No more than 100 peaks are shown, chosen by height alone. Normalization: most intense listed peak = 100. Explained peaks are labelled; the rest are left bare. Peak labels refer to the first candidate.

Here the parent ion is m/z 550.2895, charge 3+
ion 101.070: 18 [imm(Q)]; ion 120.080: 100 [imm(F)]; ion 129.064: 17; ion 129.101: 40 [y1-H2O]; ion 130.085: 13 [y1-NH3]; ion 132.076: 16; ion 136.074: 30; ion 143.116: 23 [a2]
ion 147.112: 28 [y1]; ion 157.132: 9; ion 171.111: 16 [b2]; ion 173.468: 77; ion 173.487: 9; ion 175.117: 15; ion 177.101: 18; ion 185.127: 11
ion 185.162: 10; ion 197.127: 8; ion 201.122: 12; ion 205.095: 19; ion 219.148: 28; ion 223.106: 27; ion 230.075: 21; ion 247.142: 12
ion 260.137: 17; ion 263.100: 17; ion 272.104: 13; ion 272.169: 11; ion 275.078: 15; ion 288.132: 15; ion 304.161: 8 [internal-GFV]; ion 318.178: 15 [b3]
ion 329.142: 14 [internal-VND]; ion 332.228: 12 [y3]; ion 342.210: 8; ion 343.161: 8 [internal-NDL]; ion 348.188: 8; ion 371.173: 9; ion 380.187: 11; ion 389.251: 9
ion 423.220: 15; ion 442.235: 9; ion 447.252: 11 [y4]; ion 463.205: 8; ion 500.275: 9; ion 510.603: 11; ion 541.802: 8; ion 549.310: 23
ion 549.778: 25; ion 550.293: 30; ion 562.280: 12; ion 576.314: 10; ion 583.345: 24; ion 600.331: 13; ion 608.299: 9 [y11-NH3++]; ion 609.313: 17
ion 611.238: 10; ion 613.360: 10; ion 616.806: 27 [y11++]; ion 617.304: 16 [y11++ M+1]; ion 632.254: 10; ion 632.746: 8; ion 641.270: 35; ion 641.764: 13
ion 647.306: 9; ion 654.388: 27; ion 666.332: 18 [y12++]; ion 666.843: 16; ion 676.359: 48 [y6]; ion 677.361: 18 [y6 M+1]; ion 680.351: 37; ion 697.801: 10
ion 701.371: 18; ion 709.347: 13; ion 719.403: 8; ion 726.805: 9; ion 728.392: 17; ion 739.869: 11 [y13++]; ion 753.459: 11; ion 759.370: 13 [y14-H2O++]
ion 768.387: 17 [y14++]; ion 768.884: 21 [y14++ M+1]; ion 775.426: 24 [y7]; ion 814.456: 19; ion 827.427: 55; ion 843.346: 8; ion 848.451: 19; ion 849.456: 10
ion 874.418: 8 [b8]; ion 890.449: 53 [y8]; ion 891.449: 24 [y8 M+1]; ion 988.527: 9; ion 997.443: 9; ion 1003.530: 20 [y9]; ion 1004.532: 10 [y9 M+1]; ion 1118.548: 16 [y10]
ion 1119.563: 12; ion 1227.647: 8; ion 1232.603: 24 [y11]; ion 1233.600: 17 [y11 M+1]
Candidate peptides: {"LGFVNDLDVTQDGKK": "99%"}
PTMs: none
Molecular formula: C72H117N19O25
Share of listed intensity explained: 39%
Bond coverage: 12 of 14
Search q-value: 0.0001
Residues whose order the peaks leave open: T10-Q11, G13-K14

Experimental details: Species of origin: Labeo rohita. Sample conditions: material: intestine tissue; treatment: vehicle (PBS injection); time: 48 hours post infection. Digestion: trypsin. Tandem mass spectra were obtained on Orbitrap Fusion by means of HCD fragmentation.